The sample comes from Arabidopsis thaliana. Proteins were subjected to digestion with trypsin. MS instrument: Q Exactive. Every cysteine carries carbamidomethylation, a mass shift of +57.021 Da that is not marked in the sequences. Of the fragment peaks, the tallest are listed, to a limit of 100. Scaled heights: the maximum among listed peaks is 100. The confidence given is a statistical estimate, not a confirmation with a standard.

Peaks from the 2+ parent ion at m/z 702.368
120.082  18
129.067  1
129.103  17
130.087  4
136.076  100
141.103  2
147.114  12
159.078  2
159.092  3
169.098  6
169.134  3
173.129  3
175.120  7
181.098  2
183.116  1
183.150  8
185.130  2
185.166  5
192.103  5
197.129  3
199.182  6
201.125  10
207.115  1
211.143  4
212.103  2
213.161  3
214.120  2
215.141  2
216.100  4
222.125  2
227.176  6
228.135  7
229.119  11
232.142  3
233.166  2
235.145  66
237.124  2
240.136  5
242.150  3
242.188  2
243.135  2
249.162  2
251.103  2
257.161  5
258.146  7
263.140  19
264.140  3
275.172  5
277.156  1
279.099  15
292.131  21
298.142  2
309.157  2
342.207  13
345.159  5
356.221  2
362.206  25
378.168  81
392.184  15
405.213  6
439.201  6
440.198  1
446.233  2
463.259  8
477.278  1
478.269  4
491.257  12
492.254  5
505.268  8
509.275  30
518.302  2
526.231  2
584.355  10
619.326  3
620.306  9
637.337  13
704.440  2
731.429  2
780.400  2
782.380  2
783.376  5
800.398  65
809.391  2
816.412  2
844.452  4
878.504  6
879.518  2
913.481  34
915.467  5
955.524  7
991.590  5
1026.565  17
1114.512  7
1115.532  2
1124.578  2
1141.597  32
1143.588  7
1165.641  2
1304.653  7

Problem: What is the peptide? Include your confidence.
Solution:
1. VYDLIYQFSQK 99%

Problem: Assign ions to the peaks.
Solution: [(120.082, "Imm-F"), (129.103, "y1-H2O+"), (130.087, "y1-NH3+"), (136.076, "Imm-Y"), (147.114, "y1+"), (199.182, "LI-CO internal"), (201.125, "DL-CO internal"), (216.100, "SQ internal"), (227.176, "LI internal"), (229.119, "DL internal"), (235.145, "a2+"), (249.162, "IY-CO internal"), (251.103, "YD-CO internal"), (257.161, "y2-H2O+"), (258.146, "y2-NH3+"), (263.140, "b2+"), (275.172, "y2+"), (277.156, "IY internal"), (279.099, "YD internal"), (292.131, "YQ internal"), (342.207, "DLI internal"), (362.206, "y3+"), (378.168, "b3+"), (392.184, "y6-NH3++"), (405.213, "IYQ internal"), (439.201, "YQF internal"), (463.259, "a4+"), (491.257, "b4+"), (492.254, "y4-NH3+"), (505.268, "y8-NH3++"), (509.275, "y4+"), (518.302, "LIYQ internal"), (526.231, "YQFS internal"), (619.326, "y5-H2O+"), (620.306, "y5-NH3+"), (637.337, "y5+"), (782.380, "y6-H2O+"), (783.376, "y6-NH3+"), (800.398, "y6+"), (913.481, "y7+"), (1026.565, "y8+"), (1124.578, "y9-NH3+"), (1141.597, "y9+"), (1304.653, "y10+")]

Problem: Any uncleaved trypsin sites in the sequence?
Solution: Count: 0.

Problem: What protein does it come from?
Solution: MLP-like protein 329 (MLP329, Q9ZVF2), residues 97 to 107.

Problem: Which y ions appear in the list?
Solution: y1, y2, y3, y4, y5, y6, y7, y8, y9 and y10.